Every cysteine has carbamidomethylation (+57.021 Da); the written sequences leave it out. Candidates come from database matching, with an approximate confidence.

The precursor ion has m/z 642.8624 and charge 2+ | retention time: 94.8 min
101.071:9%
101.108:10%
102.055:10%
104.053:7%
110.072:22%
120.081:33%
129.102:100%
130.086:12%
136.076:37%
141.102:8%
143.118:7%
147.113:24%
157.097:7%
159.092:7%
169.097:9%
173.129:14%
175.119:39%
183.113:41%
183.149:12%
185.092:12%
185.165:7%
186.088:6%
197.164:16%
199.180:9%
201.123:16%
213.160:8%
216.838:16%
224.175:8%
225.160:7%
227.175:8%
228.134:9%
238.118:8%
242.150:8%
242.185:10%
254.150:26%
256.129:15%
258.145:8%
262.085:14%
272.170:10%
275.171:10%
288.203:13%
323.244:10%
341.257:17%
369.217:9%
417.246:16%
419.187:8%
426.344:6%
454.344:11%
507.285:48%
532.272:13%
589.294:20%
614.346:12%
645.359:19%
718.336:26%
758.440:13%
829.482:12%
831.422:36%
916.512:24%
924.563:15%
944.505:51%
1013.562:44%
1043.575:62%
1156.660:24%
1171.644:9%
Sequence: LSAPSALLQEQK, 0.99
Mods: none
Chemical formula: C56H97N15O19
Theoretical neutral mass: 1283.7085 Da
Mass error: +1.3 ppm
Share of listed intensity explained: 43%
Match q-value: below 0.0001
Taxon: Homo sapiens
Observed mass: 1283.710 Da
Labelled peaks:
m/z 147.113: y1
m/z 275.171: y2
m/z 532.272: y4
m/z 645.359: y5
m/z 758.440: y6
m/z 829.482: y7
m/z 916.512: y8
m/z 1013.562: y9
m/z 507.285: y9++
m/z 1171.644: y11
m/z 201.123: b2
m/z 369.217: b4
m/z 129.102: y1-H2O
m/z 130.086: y1-NH3
m/z 258.145: y2-NH3
m/z 183.113: b2-H2O
m/z 254.150: b3-H2O
m/z 173.129: a2
m/z 238.118: internal SAP-H2O
m/z 256.129: internal SAP
m/z 101.071: immonium Q
m/z 101.108: immonium K
m/z 102.055: immonium E
Another precursor seems to contribute: KLVIIEGDLER/2 at m/z 642.88, with y1 175.119, b2 242.185, b3 341.257, y3 417.246, y5 589.294, y6 718.336, y7 831.422, y8 944.505, y9 1043.575, y10 1156.660

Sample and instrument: organism=Homo sapiens. Recorded for this sample: material: brain tissue; clinical group: idiopathic Parkinson's disease. The peptides come from proteins digested with trypsin. Instrument: Q Exactive HF (fragmentation by HCD).